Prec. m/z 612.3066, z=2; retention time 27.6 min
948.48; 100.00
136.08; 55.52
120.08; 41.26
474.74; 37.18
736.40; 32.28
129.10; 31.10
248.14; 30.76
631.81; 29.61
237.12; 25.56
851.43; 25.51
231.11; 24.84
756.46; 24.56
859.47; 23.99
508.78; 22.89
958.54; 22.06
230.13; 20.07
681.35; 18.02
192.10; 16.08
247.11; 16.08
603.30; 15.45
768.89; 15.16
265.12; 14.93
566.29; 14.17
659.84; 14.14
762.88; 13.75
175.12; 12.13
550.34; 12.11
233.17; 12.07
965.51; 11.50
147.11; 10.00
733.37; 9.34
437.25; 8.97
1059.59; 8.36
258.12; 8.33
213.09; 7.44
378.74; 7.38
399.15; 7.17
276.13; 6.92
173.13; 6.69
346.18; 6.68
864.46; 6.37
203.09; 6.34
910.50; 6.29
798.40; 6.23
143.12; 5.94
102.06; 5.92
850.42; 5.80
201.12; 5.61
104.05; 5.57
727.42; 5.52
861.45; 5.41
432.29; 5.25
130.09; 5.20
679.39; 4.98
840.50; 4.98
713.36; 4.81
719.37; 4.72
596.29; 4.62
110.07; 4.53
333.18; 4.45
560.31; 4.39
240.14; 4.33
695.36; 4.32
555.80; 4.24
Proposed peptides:
- QFPDGEIYVR (high)
Explained intensity: 43%; Backbone bonds with an ion: 6 of 9; Protein match: Ribose-phosphate pyrophosphokinase (prsA, Q6M061); Taxon: Methanococcus maripaludis; Order taken from the database: Q1-F2, G5-E6, Y8-V9
Peak assignments: imm(E) (102.06), imm(F) (120.08), imm(Y) (136.08), y1 (175.12), internal PD (213.09), a2 (248.14), b2 (276.13), internal PDGE (399.15), y3 (437.25), y8^2 (474.74), y4 (550.34), parent-18^2 (603.30), y6-17 (719.37), y6 (736.40), y7 (851.43), y8 (948.48)

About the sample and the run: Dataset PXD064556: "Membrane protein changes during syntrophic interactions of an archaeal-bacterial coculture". Species listed for the study: Nitratidesulfovibrio vulgaris str. Hildenborough and Methanococcus maripaludis S2. Conditions of this sample: treatment: monoculture; material: whole cells; medium: CCMA medium, anaerobic, 37 °C; time: stationary phase. Protease used: trypsin. Instrument = Orbitrap Exploris 480; fragmentation = HCD.